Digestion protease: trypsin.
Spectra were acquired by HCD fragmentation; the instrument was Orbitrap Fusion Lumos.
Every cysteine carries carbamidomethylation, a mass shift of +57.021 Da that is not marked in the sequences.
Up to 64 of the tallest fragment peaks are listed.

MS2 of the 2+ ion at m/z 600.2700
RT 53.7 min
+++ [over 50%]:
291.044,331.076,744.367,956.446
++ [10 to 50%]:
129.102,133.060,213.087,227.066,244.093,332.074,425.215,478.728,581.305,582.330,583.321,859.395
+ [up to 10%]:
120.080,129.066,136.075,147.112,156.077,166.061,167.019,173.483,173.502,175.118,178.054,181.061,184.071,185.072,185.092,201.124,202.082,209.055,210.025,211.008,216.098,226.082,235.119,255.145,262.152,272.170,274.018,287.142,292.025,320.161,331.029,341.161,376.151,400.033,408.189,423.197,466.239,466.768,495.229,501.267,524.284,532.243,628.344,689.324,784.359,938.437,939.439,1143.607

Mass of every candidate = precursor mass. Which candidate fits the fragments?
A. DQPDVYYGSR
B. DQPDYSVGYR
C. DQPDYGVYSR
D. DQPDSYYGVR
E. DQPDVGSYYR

Candidate C: DQPDYGVYSR.

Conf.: very high, 99%
Matched peaks: 175.118 = y1; 262.152 = y2; 425.215 = y3; 524.284 = y4; 581.305 = y5; 744.367 = y6; 859.395 = y7; 956.446 = y8; 478.728 = y8++; 244.093 = b2; 408.189 = y3-NH3; 938.437 = y8-H2O; 226.082 = b2-H2O; 227.066 = b2-NH3; 216.098 = a2; 320.161 = internal-YGV; 376.151 = internal-PDY; 532.243 = internal-PDYGV; 136.075 = imm Y